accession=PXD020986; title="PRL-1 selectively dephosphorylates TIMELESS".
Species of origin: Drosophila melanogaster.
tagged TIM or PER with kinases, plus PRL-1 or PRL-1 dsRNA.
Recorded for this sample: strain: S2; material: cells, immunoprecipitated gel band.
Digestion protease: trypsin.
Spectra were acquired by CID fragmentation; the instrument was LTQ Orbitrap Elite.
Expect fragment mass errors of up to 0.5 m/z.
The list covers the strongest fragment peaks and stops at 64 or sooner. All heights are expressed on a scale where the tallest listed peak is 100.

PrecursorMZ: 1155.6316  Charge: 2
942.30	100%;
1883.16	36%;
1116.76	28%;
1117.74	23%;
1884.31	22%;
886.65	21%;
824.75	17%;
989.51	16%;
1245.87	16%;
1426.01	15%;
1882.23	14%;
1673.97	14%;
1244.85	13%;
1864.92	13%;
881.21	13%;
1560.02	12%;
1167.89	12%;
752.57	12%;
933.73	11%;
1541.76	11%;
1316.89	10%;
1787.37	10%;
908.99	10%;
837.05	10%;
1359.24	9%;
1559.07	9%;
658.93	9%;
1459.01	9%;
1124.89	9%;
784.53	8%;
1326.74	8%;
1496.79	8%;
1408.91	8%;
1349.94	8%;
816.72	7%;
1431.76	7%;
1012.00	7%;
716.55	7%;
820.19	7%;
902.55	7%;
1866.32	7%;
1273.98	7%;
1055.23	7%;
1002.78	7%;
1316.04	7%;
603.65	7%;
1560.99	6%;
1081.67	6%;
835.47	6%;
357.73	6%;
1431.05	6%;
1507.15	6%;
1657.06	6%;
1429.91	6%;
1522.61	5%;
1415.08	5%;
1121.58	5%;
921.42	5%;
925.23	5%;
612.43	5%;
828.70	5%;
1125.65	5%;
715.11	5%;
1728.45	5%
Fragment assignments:
- y5, 603.65
- y6, 716.55
- b7, 752.57
- y8, 886.65
- y10, 1116.76
- y10 13C, 1117.74
- y11, 1244.85
- y13, 1429.91
- y13 13C, 1431.05
- y14, 1559.07
- y17, 1882.23
Likeliest peptide: SDLIPLLENAKDDAVLESVIR
Conf.: near certain
Could also be: none in contention
Mods: none
Mass error: +0.3 ppm
Matched intensity: 20%
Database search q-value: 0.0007
Source protein: Protein timeless (tim, P49021)
Protein positions: 64-84
Taxon: Drosophila melanogaster
Measured neutral mass: 2309.249 Da
Residues the ladder does not order: S1-I4, P5-L7, N9-A10, A14-V15, E17-R21